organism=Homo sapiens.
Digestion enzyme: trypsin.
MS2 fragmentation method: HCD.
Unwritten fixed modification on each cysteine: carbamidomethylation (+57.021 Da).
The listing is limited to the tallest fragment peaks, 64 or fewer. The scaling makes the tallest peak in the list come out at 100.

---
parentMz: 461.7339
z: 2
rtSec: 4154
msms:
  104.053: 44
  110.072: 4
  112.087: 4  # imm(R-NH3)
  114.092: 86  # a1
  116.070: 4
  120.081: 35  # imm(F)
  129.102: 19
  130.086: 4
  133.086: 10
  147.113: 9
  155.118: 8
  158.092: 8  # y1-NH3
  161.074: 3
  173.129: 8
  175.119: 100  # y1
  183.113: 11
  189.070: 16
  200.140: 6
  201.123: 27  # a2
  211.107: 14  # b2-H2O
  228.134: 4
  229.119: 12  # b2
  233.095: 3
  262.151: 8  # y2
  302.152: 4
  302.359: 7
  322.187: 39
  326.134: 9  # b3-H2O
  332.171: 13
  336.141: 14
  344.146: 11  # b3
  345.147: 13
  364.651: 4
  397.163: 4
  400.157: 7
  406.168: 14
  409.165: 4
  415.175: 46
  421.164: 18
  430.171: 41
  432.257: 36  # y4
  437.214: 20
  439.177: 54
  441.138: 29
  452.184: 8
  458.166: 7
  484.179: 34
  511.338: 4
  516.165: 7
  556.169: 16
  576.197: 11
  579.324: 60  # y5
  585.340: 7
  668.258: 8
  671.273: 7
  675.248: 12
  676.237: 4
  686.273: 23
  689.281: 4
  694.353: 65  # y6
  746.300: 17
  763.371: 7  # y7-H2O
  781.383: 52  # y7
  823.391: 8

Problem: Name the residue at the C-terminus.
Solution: Arginine, i.e. R.

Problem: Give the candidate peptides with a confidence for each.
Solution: [+42.0106]-VSDFGLSR (high, 99%)

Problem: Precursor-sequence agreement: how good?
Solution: The theoretical m/z is 461.7351, which gives an error of -2.5 ppm.

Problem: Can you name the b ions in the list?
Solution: b2 and b3.

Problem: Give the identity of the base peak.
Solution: It is y1 at m/z 175.119: the last residue (R), charge 1+.

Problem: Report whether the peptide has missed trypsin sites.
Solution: Count: 0.